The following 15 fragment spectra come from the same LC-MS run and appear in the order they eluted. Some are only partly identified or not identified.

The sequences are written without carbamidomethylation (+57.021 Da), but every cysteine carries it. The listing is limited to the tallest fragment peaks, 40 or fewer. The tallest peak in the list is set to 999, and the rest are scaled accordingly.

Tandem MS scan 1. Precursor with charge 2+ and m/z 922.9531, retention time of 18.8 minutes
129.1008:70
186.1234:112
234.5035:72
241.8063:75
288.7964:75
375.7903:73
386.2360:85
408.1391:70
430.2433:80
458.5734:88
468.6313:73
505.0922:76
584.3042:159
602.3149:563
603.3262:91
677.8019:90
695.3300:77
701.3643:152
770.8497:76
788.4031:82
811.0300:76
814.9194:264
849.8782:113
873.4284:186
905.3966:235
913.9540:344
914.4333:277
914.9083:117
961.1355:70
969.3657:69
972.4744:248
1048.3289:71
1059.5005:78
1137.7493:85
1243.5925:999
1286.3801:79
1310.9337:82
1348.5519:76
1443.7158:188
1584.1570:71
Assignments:
430.2433 → y4
701.3643 → y7 +PSS
788.4031 → y8 +S
972.4744 → y10 +PS
1059.5005 → y11 +S
1243.5925 → y13 +PS
1443.7158 → y15 +SL
814.9194 → y17 2+ +GK
602.3149 → b6
873.4284 → b9 +PSS
584.3042 → b6-H2O
913.9540 → precursor-H2O 2+
914.4333 → precursor-NH3 2+
186.1234 → internal-GK
Proposed sequence: SEGKSLPSSPSSPSSPASR (confidence 0.90)
Modifications: none
Calculated monoisotopic mass: 1843.8912 Da
Order not shown by the fragments: S1-E2, G3-K4, S5-L6, P7-S8, P10-S11, P13-S15, P16-R19

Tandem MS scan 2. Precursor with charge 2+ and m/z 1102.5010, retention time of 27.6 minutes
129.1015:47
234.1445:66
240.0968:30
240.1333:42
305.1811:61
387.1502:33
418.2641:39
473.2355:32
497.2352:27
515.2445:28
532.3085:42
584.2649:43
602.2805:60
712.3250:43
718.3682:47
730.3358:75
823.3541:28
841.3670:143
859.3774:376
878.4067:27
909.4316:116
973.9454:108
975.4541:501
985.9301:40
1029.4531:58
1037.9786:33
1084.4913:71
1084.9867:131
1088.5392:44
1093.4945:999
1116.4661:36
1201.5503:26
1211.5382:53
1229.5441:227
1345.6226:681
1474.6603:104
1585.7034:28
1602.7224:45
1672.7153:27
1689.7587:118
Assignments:
234.1445 → y2 +SK
305.1811 → y3 +A
418.2641 → y4 +L
532.3085 → y5 +N
718.3682 → y7 +GE
878.4067 → y8 +C
975.4541 → y9 +P
1088.5392 → y10 +L
1345.6226 → y12 +PC
1474.6603 → y13 +E
1602.7224 → y14 +Q
1689.7587 → y15 +S
909.4316 → y16 2+ +K
973.9454 → y17 2+ +E
1037.9786 → y18 2+ +Q
387.1502 → b3 +EQE
515.2445 → b4 +K
602.2805 → b5 +S
730.3358 → b6 +Q
859.3774 → b7 +E
1116.4661 → b9 +PC
1229.5441 → b10 +L
985.9301 → b17 2+
1029.4531 → b18 2+ +S
129.1015 → y1-H2O
1585.7034 → y14-NH3
240.0968 → b2-H2O
497.2352 → b4-H2O
584.2649 → b5-H2O
712.3250 → b6-H2O
841.3670 → b7-H2O
1211.5382 → b10-H2O
1201.5503 → a10
1093.4945 → precursor-H2O 2+
473.2355 → internal-QEKS
Proposed sequence: EQEKSQEPCLPCGENLASK (confidence 0.99)
Modifications: only the fixed ones
Calculated monoisotopic mass: 2202.9885 Da
Order not shown by the fragments: P8-C9, G13-E14

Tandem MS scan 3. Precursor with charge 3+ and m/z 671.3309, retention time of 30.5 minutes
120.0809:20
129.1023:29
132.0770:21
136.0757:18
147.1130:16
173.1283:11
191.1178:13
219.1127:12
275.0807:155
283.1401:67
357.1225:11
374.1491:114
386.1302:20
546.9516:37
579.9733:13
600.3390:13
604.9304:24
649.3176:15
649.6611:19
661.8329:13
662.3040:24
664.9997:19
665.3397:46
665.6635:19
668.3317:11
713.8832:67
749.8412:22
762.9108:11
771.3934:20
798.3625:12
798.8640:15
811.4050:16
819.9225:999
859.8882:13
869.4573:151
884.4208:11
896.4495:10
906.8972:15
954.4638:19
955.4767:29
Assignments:
713.8832 → y14 2+
771.3934 → y15 2+ +D
819.9225 → y16 2+ +P
546.9516 → y16 3+
869.4573 → y17 2+ +V
579.9733 → y17 3+
275.0807 → b2 +NC
374.1491 → b3 +V
811.4050 → y16-NH3 2+
357.1225 → b3-NH3
Proposed sequence: NCVPDGALRCPGPTAGLTR (confidence 0.60); anything else (confidence 0.40)

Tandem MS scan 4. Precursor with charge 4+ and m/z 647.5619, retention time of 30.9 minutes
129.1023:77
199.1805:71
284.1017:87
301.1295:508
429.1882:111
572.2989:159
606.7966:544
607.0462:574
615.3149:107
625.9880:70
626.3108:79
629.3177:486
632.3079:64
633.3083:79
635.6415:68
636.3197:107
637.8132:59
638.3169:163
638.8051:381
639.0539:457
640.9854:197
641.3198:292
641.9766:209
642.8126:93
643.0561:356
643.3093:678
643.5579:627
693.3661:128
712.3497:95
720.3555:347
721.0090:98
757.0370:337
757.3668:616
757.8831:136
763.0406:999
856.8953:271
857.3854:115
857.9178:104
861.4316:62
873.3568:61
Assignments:
629.3177 → y9 2+
693.3661 → y10 2+ +K
757.8831 → y11 2+ +E
572.2989 → y13 3+ +SL
615.3149 → y14 3+ +E
720.3555 → y16 3+ +WE
763.0406 → y17 3+ +Q
606.7966 → y18 4+ +H
301.1295 → b2 +YH
429.1882 → b3 +Q
873.3568 → b6 +WEE
643.0561 → precursor-H2O 4+
643.3093 → precursor-NH3 4+
607.0462 → y18 4+ isotope
643.5579 → precursor-NH3 4+ isotope
Proposed sequence: YHQWEESLEKPQQVCWQRR (confidence 0.90)
Modifications: only the fixed ones
Calculated monoisotopic mass: 2586.2186 Da
Order not shown by the fragments: W4-E5, S7-L8, P11-R19

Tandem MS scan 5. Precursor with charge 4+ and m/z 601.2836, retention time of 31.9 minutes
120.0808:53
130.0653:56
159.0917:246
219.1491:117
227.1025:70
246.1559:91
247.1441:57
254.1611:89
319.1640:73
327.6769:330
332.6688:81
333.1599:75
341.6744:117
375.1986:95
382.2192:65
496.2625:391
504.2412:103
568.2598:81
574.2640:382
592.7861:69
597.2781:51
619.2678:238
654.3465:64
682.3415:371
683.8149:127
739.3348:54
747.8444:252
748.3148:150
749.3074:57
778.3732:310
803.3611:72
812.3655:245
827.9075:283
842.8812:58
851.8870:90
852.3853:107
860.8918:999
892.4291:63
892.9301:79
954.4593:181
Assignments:
246.1559 → y2 +AR
375.1986 → y3 +E
504.2412 → y4 +E
619.2678 → y5 +D
748.3148 → y6 +E
683.8149 → y11 2+
747.8444 → y12 2+ +Q
812.3655 → y13 2+ +E
860.8918 → y14 2+ +P
574.2640 → y14 3+
254.1611 → b2 +RP
382.2192 → b3 +Q
496.2625 → b4 +N
682.3415 → b5 +W
341.6744 → b5 2+
778.3732 → b12 2+
827.9075 → b13 2+ +V
892.4291 → b14 2+ +E
739.3348 → y12-NH3 2+
803.3611 → y13-H2O 2+
851.8870 → y14-H2O 2+
852.3853 → y14-NH3 2+
332.6688 → b5-H2O 2+
333.1599 → b5-NH3 2+
654.3465 → a5
227.1025 → internal-PE
159.0917 → imm(W)
892.9301 → b14 2+ isotope
Proposed sequence: RPQNWPEQYREAVEDEEAR (confidence 0.99)
Modifications: none
Calculated monoisotopic mass: 2401.1047 Da
Order not shown by the fragments: R1-P2, Y9-A12, A18-R19

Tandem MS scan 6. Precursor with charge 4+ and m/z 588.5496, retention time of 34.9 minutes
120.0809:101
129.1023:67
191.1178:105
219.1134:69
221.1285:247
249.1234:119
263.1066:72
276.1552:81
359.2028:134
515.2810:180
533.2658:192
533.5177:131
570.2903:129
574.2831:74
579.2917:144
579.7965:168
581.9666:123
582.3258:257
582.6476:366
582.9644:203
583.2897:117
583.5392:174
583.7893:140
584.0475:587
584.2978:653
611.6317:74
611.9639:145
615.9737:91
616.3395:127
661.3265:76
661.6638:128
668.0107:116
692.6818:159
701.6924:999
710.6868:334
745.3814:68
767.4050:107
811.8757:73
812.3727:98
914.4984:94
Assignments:
276.1552 → y2 +EK
668.0107 → y16 3+
701.6924 → y17 3+ +T
249.1234 → b2 +TF
692.6818 → b17 3+
129.1023 → y1-H2O
812.3727 → y7-NH3
221.1285 → a2
584.0475 → precursor-H2O 4+
584.2978 → precursor-NH3 4+
120.0809 → imm(F)
Proposed sequence: TFTFYRNLTLHQSIHTDEK (confidence 0.60); anything else (confidence 0.40)

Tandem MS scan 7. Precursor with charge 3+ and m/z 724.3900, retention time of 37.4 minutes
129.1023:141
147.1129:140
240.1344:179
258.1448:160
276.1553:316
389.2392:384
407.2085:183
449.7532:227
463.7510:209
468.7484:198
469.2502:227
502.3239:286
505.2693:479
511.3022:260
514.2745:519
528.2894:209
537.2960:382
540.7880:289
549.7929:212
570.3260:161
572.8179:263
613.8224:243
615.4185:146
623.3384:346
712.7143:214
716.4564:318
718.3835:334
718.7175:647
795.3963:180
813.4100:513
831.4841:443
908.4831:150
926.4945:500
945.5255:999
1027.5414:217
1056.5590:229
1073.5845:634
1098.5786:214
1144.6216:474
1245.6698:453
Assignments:
147.1129 → y1 +K
276.1553 → y2 +E
389.2392 → y3 +L
502.3239 → y4 +L
716.4564 → y6 +TL
831.4841 → y7 +D
945.5255 → y8 +N
1073.5845 → y9 +Q
537.2960 → y9 2+
1144.6216 → y10 +A
572.8179 → y10 2+
1245.6698 → y11 +T
623.3384 → y11 2+
258.1448 → b2 +EK
570.3260 → b5 +AIQ
813.4100 → b7 +DQ
407.2085 → b7 2+
926.4945 → b8 +I
463.7510 → b8 2+
1027.5414 → b9 +T
514.2745 → b9 2+
1098.5786 → b10 +A
549.7929 → b10 2+
613.8224 → b11 2+ +Q
129.1023 → y1-H2O
1056.5590 → y9-NH3
528.2894 → y9-H2O 2+
240.1344 → b2-H2O
795.3963 → b7-H2O
908.4831 → b8-H2O
505.2693 → b9-H2O 2+
540.7880 → b10-H2O 2+
718.3835 → precursor-H2O 3+
718.7175 → precursor-NH3 3+
Proposed sequence: EKAIQDQITAQNDTLLLEK (confidence 0.99)
Modifications: none
Calculated monoisotopic mass: 2170.1481 Da
Order not shown by the fragments: E1-K2, A3-Q5, D6-Q7, T14-L15

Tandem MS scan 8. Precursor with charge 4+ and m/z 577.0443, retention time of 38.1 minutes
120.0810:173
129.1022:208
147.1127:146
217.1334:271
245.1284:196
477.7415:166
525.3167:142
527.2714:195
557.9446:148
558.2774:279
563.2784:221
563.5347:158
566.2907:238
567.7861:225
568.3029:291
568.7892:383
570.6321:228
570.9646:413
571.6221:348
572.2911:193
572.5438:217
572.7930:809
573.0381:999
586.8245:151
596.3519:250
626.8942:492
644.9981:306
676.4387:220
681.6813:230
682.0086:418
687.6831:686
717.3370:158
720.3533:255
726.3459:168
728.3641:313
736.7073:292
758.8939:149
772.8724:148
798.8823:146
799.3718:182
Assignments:
147.1127 → y1 +K
525.3167 → y4 +HLQ
596.3519 → y5 +A
586.8245 → y10 2+
644.9981 → y16 3+
687.6831 → y17 3+ +Q
736.7073 → y18 3+ +F
245.1284 → b2 +PF
717.3370 → b6
720.3533 → b18 3+
129.1022 → y1-H2O
217.1334 → a2
572.5438 → precursor-H2O 4+
572.7930 → precursor-NH3 4+
120.0810 → imm(F)
Proposed sequence: PFQCALCQKSFTQLAHLQK (confidence 0.99)
Modifications: only the fixed ones
Calculated monoisotopic mass: 2304.1507 Da
Order not shown by the fragments: C4-L6, C7-K9, S10-L14, H16-Q18

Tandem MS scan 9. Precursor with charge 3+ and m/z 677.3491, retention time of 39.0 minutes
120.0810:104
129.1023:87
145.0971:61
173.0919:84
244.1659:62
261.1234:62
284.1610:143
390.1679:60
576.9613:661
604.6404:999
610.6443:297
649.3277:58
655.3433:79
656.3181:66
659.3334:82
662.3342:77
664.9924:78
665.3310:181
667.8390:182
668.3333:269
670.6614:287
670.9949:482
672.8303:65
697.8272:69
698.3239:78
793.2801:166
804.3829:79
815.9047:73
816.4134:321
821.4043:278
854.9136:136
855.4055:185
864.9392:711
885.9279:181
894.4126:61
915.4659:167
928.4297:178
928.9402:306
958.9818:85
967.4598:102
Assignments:
816.4134 → y14 2+
864.9392 → y15 2+ +P
576.9613 → y15 3+
915.4659 → y16 2+ +T
610.6443 → y16 3+
958.9818 → y17 2+ +S
129.1023 → y1-H2O
284.1610 → b3-H2O
Proposed sequence: LSTPPSSNVNSIYHTVWK (confidence 0.60); anything else (confidence 0.40)

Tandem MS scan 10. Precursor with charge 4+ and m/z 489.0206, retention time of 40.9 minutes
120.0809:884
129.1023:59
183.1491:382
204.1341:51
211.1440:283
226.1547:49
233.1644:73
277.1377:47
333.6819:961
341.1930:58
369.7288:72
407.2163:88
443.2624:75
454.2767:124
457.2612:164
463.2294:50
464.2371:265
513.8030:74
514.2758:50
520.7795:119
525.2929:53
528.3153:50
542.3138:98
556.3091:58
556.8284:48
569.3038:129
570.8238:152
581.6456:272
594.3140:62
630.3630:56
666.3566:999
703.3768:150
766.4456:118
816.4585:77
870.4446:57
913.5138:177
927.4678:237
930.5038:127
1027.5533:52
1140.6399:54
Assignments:
204.1341 → y2 +GK
341.1930 → y3 +H
454.2767 → y4 +L
569.3038 → y5 +D
666.3566 → y6 +P
333.6819 → y6 2+
407.2163 → y7 2+ +F
870.4446 → y8 +G
927.4678 → y9 +G
464.2371 → y9 2+
520.7795 → y10 2+ +I
594.3140 → y11 2+ +F
581.6456 → y17 3+
211.1440 → b2 +PL
766.4456 → b8
913.5138 → b9 +F
457.2612 → b9 2+
513.8030 → b10 2+ +I
542.3138 → b11 2+ +G
1140.6399 → b12 +G
570.8238 → b12 2+
129.1023 → y1-H2O
183.1491 → a2
226.1547 → internal-PK
463.2294 → internal-PDLH
556.3091 → internal-PKSGSV
120.0809 → imm(F)
Proposed sequence: PLPKSGSVFIGGFPDLHGK (confidence 0.99)
Modifications: none
Calculated monoisotopic mass: 1952.0520 Da
Order not shown by the fragments: P1-L2, P3-V8, G18-K19

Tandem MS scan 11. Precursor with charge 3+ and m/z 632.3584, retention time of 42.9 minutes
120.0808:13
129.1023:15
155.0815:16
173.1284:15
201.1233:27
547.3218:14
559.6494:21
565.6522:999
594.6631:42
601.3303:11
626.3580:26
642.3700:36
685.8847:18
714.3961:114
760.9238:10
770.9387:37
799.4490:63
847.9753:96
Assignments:
601.3303 → y5
642.3700 → y12 2+
685.8847 → y13 2+ +S
714.3961 → y14 2+ +G
770.9387 → y15 2+ +L
799.4490 → y16 2+ +G
847.9753 → y17 2+ +P
565.6522 → y17 3+
594.6631 → y18 3+ +S
201.1233 → b2 +LS
173.1284 → a2
626.3580 → precursor-H2O 3+
Proposed sequence: LSPGLGSPISGLSKLTPDR (confidence 0.90)
Modifications: none
Calculated monoisotopic mass: 1894.0524 Da
Order not shown by the fragments: P8-K14, L15-R19

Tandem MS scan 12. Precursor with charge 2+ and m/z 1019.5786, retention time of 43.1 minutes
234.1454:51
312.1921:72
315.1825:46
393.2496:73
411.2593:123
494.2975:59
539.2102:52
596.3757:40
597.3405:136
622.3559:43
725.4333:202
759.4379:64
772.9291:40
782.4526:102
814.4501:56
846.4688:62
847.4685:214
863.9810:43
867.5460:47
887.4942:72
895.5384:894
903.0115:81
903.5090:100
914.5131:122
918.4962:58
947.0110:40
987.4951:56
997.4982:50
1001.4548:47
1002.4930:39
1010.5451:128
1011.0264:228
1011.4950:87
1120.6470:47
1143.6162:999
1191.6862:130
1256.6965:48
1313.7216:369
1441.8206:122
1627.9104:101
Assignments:
234.1454 → y2 +SK
494.2975 → y4 +FI
622.3559 → y6 +GA
847.4685 → y8 +PQ
918.4962 → y9 +A
1143.6162 → y11 +PQ
1256.6965 → y12 +I
1313.7216 → y13 +G
1441.8206 → y14 +K
1627.9104 → y15 +W
814.4501 → y15 2+
863.9810 → y16 2+ +V
914.5131 → y17 2+ +T
312.1921 → b3 +PIT
411.2593 → b4 +V
597.3405 → b5 +W
725.4333 → b6 +K
782.4526 → b7 +G
895.5384 → b8 +I
1120.6470 → b10 +PQ
1191.6862 → b11 +A
772.9291 → b15 2+
846.4688 → b16 2+ +F
903.0115 → b17 2+ +I
393.2496 → b4-H2O
867.5460 → a8
315.1825 → internal-WK
903.5090 → b17 2+ isotope
Proposed sequence: PITVWKGIPQAPQGAFISK (confidence 0.99)
Modifications: none
Calculated monoisotopic mass: 2037.1411 Da
Order not shown by the fragments: P1-I2, P9-Q10, P12-Q13, G14-A15, S18-K19

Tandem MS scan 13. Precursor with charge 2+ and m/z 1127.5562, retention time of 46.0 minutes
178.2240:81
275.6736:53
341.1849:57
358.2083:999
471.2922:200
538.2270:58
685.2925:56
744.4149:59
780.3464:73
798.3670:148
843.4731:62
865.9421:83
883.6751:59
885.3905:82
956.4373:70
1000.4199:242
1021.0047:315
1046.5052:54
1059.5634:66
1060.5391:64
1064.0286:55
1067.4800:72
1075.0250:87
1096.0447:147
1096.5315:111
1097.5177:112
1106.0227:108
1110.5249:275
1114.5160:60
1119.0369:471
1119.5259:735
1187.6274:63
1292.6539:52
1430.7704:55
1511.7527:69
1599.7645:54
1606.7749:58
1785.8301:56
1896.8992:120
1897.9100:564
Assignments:
358.2083 → y3 +PNK
471.2922 → y4 +I
744.4149 → y6 +SW
843.4731 → y7 +V
1059.5634 → y9 +SE
1187.6274 → y10 +K
1067.4800 → b9
1896.8992 → b16
341.1849 → y3-NH3
1119.0369 → precursor-NH3 2+
Proposed sequence: VDFYNADELKSEVSWIPNK (confidence 0.90)
Modifications: none
Calculated monoisotopic mass: 2253.0954 Da
Order not shown by the fragments: V1-L9, S11-E12, S14-W15, P17-K19

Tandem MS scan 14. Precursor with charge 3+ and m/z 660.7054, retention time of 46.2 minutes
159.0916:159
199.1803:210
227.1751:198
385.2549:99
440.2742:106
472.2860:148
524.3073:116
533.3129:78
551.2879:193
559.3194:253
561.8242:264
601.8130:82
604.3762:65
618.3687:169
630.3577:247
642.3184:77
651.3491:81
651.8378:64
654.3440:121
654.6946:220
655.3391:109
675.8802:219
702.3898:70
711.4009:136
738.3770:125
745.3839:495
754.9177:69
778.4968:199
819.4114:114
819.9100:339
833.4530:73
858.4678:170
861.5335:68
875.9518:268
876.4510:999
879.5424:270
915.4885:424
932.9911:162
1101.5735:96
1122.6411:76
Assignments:
385.2549 → y3 +PLR
472.2860 → y4 +S
559.3194 → y5 +S
630.3577 → y6 +A
745.3839 → y7 +D
858.4678 → y8 +L
915.4885 → y9 +G
1101.5735 → y10 +W
551.2879 → y10 2+
601.8130 → y11 2+ +T
651.3491 → y12 2+ +V
778.4968 → b8
879.5424 → b9 +T
440.2742 → b9 2+
533.3129 → b10 2+ +W
1122.6411 → b11 +G
561.8242 → b11 2+
618.3687 → b12 2+ +L
675.8802 → b13 2+ +D
711.4009 → b14 2+ +A
754.9177 → b15 2+ +S
861.5335 → b9-H2O
524.3073 → b10-H2O 2+
702.3898 → b14-H2O 2+
159.0916 → imm(W)
Proposed sequence: LPRAALGVTWGLDASSPLR (confidence 0.99)
Modifications: none
Calculated monoisotopic mass: 1979.0952 Da
Order not shown by the fragments: L1-G7, P17-R19

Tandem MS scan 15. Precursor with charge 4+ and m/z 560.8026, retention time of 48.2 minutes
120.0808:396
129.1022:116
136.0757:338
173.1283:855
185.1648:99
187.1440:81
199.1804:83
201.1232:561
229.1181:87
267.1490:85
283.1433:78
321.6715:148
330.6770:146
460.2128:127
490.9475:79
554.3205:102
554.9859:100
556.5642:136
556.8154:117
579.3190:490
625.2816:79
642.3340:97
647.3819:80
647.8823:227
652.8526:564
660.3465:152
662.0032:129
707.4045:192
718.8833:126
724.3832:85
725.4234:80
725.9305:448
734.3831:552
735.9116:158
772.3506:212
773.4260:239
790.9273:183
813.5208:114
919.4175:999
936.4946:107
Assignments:
579.3190 → y10 2+
652.8526 → y11 2+ +F
734.3831 → y12 2+ +Y
790.9273 → y13 2+ +I
660.3465 → b6
330.6770 → b6 2+
773.4260 → b7 +I
936.4946 → b8 +Y
129.1022 → y1-H2O
642.3340 → b6-H2O
321.6715 → b6-H2O 2+
120.0808 → imm(F)
136.0757 → imm(Y)
Proposed sequence: PPHNLTIYFGSAYYVLTRK (confidence 0.60); anything else (confidence 0.40)

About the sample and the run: Sample details: run type: standard. Fragmentation by HCD. The sample consists of synthetic peptides.